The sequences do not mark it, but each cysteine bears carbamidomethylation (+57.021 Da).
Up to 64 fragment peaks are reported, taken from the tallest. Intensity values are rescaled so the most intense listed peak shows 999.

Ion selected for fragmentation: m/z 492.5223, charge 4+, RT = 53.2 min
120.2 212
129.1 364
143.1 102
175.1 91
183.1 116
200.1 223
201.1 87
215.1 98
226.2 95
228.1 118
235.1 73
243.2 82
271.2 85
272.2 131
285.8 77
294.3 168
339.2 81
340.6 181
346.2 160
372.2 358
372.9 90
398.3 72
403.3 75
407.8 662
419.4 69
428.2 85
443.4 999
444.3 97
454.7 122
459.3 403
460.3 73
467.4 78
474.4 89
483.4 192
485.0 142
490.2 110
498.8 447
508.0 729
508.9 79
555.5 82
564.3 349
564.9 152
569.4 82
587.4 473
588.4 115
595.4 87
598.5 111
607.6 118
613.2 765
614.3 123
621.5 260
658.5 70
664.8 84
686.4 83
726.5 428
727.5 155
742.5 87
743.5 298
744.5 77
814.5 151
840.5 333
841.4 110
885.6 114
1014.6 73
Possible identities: {"KPNTDGLNLEAAGVKLNGR": "almost certain, 99%"}
Molecular formula: C83H143N27O28
Error: +0.3 ppm
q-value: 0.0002
Measured neutral mass: 1966.060 Da
Order not fixed by the main ion series: K1-P2, N3-L7, N17-G18
Explained peaks: 175.1 [y1] | 346.2 [y3] | 459.3 [y4] | 587.4 [y5] | 294.3 [y5++] | 686.4 [y6] | 743.5 [y7] | 372.2 [y7++] | 814.5 [y8] | 407.8 [y8++] | 885.6 [y9] | 443.4 [y9++] | 1014.6 [y10] | 508.0 [y10++] | 339.2 [y10+++] | 564.3 [y11++] | 621.5 [y12++] | 226.2 [b2] | 726.5 [b7] | 840.5 [b8] | 215.1 [y2-NH3] | 569.4 [y5-H2O] | 498.8 [y10-H2O++] | 555.5 [y11-H2O++] | 595.4 [b6-H2O] | 613.2 [b6 or b12++] | 460.3 [y4 isotope] | 588.4 [y5 isotope] | 727.5 [b7 isotope] | 744.5 [y7 isotope] | 841.4 [b8 isotope]

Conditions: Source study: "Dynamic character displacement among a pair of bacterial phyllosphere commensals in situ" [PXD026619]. The study's record names Rhizobium sp. Leaf68 and Sphingomonas sp. Leaf257. Two leaf commensal bacteria, Sphingomonas Leaf257 and Rhizobium Leaf68, were recovered from Arabidopsis phyllosphere after mono- or co-colonization and their proteomes compared. Growth on agar served as a reference to in planta conditions. The aim was to test whether co-occurrence shifts proteome allocation. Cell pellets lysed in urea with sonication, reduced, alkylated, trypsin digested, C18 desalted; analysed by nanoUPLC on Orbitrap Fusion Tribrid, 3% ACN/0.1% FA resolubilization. Protein cleavage by trypsin. The measurements used Orbitrap Fusion as the mass spectrometer and HCD for fragmentation. The fragment scans are low resolution (about ±0.5 m/z).